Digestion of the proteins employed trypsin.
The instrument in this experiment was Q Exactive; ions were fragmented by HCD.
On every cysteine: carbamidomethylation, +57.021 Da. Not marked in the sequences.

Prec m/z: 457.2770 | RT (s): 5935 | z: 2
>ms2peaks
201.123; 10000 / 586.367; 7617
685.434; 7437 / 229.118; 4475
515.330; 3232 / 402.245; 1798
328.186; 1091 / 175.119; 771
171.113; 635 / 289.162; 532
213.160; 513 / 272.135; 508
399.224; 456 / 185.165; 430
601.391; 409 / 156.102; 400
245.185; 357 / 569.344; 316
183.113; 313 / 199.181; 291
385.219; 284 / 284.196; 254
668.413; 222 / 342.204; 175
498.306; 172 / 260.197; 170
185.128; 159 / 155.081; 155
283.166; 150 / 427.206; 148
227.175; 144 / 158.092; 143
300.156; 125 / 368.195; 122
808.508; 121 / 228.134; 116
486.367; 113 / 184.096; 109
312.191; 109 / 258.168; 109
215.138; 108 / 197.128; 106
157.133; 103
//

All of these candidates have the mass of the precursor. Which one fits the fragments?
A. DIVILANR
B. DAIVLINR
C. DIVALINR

Answer: C
Series b and y, matched ions: 6 for A, 7 for B and 10 for C.

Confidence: 0.99
Fragment annotation: 175.119 = y1, 289.162 = y2, 402.245 = y3, 515.330 = y4, 258.168 = y4++, 586.367 = y5, 685.434 = y6, 229.118 = b2, 328.186 = b3, 399.224 = b4, 158.092 = y1-NH3, 272.135 = y2-NH3, 385.219 = y3-NH3, 498.306 = y4-NH3, 569.344 = y5-NH3, 668.413 = y6-NH3, 201.123 = a2, 157.133 = int. AL-CO, 171.113 = int. VA, 185.128 = int. AL, 185.165 = int. IV-CO, 199.181 = int. LI-CO, 213.160 = int. IV, 227.175 = int. LI, 228.134 = int. IN, 284.196 = int. IVA